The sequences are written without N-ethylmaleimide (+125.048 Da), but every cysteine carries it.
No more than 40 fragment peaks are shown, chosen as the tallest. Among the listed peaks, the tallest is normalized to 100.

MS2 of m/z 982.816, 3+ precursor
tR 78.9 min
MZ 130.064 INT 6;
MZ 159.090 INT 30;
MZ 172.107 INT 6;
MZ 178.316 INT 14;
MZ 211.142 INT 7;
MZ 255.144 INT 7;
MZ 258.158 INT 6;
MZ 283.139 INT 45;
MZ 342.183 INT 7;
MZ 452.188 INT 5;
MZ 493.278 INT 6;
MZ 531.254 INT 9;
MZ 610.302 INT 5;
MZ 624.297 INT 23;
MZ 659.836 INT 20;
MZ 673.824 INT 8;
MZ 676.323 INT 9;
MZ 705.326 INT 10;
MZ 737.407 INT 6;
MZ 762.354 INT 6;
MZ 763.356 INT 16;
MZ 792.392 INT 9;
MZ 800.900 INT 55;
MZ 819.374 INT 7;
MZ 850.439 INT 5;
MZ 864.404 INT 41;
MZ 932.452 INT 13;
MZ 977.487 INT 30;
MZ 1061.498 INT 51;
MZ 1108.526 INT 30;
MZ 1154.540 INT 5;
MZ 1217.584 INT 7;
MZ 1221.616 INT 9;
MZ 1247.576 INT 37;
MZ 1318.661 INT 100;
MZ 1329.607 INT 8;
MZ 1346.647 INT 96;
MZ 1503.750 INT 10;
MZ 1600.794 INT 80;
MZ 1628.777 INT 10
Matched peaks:
159.090: imm(W)
211.142: internal PL
283.139: internal PGQ
342.183: internal PLM
452.188: b4
493.278: internal PGQPL
531.254: b11++
624.297: b12++
659.836: y13++
673.824: b13++
676.323: y7
705.326: b7
762.354: b8
763.356: y8
792.392: y16-NH3++
800.900: y16++
819.374: b9
850.439: y17++
864.404: y9
932.452: b10
977.487: y10
1061.498: b11
1108.526: y11
1221.616: y12
1247.576: b12
1318.661: y13
1329.607: b13-NH3
1346.647: b13
1503.750: y15
1600.794: y16
1628.777: b16
Hits:
- NAHEGPVGGLEWVPGQPLMITSGGDNSVK: 99%
Modifications: none; Intensity explained: 93%; Stretches of unproven order: N1-E4, G5-V7, G15-Q16, G23-K29

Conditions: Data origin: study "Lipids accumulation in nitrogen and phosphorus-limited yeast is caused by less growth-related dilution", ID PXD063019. Organisms in this study: Yarrowia lipolytica and Rhodotorula toruloides. Sample details: strain: IFO0880; material: cells; method: label-free data-dependent acquisition, Orbitrap Fusion Lumos. The peptides come from proteins digested with trypsin. The technique used to fragment the peptides was HCD.